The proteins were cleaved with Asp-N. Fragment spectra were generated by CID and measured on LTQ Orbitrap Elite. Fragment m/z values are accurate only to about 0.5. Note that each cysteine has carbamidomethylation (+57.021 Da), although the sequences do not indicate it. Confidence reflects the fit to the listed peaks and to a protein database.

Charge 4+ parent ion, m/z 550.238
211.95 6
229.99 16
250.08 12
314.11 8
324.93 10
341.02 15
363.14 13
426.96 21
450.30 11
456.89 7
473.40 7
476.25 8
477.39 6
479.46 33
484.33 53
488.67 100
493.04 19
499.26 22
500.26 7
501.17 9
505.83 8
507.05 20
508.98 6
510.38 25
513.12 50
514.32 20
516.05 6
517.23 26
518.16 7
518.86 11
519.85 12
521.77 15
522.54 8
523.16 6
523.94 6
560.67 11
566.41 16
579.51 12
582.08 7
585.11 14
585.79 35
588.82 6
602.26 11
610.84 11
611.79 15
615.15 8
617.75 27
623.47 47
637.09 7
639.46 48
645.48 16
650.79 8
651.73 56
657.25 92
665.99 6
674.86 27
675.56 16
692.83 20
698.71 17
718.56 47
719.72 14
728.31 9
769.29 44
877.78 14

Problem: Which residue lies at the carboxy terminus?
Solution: G, that is, glycine.

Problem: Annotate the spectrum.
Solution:
* 499.26 = y5
* 363.14 = y7 2+ +PE
* 610.84 = y11 2+
* 639.46 = y12 2+ +G
* 674.86 = y13 2+ +A
* 718.56 = y14 2+ +S
* 479.46 = y14 3+
* 769.29 = y15 2+ +T
* 513.12 = y15 3+
* 566.41 = y16 3+ +C
* 877.78 = y17 2+ +G
* 623.47 = y18 3+ +N
* 657.25 = y19 3+ +T
* 229.99 = b2 +DN
* 665.99 = y13-H2O 2+
* 211.95 = b2-H2O
* 728.31 = b14-H2O 2+
* 500.26 = y5 isotope

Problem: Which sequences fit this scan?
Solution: DNTNGCTSAGPHFNPEGKTHG, 99%

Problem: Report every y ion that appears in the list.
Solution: y5, y7, y11, y12, y13, y14, y15, y16, y17, y18 and y19.

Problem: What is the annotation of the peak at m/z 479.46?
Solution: The ion observed at m/z 479.46 is y14 3+. It represents the last 14 residues (SAGPHFNPEGKTHG), charge 3+.

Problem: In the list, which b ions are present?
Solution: b2.